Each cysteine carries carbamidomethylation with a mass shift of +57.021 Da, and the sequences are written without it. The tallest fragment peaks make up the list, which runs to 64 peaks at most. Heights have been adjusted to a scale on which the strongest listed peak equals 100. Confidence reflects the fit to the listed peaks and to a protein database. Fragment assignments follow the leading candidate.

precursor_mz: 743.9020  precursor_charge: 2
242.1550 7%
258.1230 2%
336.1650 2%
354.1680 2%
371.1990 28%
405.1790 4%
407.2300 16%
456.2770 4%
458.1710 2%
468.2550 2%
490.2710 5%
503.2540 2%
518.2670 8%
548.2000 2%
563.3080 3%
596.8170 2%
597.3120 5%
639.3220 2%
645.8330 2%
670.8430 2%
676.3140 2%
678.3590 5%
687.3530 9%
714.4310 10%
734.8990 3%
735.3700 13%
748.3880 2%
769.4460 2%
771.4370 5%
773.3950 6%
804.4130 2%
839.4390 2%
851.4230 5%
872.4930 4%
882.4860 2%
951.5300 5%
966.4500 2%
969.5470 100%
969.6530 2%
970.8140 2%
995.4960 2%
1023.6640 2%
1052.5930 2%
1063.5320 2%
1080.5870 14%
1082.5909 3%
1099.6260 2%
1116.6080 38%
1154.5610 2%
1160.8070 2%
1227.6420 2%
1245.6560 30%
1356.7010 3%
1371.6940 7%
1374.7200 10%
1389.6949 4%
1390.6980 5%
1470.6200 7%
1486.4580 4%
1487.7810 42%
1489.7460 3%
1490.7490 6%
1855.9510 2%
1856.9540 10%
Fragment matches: 407.2300: y3, 714.4310: y6, 771.4370: y7, 872.4930: y8, 969.5470: y9, 1116.6080: y10, 1245.6560: y11, 687.3530: y12^2, 242.1550: b2, 371.1990: b3, 518.2670: b4, 773.3950: b7, 1080.5870: b10, 951.5300: y9-H2O, 1227.6420: y11-H2O, 1356.7010: y12-NH3, 678.3590: y12-H2O^2, 354.1680: b3-NH3, 597.3120: b5-H2O, 1063.5320: b10-NH3, 490.2710: a4, 734.8990: prec-H2O^2, 405.1790: int. QEF
Sequence: IQEFPTGPPIPYK
ID confidence: 99%
Other candidates: none found
Modified residues: none
Chemical formula: C72H107N15O19
Error: +1.8 ppm
Share of listed intensity explained: 64%
Backbone bonds with an ion: 8 of 12
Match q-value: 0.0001
Order not fixed by the main ion series: P8-I10, P11-K13

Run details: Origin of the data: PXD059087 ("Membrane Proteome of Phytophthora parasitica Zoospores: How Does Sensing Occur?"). Sample species: Phytophthora nicotianae. Protease: trypsin. These spectra were measured on timsTOF Pro.